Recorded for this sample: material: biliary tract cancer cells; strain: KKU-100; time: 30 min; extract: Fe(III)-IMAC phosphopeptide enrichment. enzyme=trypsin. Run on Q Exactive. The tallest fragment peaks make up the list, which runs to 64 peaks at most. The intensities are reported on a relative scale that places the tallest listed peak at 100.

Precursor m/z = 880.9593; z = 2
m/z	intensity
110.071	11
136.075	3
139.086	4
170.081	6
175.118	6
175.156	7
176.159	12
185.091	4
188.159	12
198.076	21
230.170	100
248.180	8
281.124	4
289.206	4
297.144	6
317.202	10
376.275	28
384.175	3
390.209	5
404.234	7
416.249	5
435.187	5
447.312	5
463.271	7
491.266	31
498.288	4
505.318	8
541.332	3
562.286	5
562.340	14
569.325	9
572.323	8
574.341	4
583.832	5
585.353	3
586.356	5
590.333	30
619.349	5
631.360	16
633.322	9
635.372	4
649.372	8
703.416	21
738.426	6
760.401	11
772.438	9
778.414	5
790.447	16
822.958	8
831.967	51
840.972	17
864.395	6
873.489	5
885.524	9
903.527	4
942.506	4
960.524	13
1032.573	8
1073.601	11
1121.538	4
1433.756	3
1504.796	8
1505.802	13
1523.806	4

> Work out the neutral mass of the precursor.
1759.904 Da; that is (m/z − 1.00728) times 2.

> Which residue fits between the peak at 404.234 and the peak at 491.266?
A gap of 87.032 fits serine (S), residue mass 87.032.

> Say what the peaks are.
y1 376.28
y2 505.32
b1 317.20
b2 404.23
b3 491.27
b4 590.33
b5 703.42
b6 790.45
b7 903.53
b8 1032.57
y3-H3PO4 574.34
y4-H3PO4 631.36
y5-H3PO4 760.40
y6-H3PO4 873.49
y7-H3PO4 960.52
y8-H3PO4 1073.60
b4-H2O 572.32
b6-H2O 772.44
b7-H2O 885.52
a1 289.21
a3 463.27
a4 562.34
p-H3PO4(2+) 831.97
cleaved tag 230.17

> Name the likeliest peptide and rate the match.
(+229.16)-SSSVLSLEGS(+79.97)EK(+229.16)
Confidence: 0.99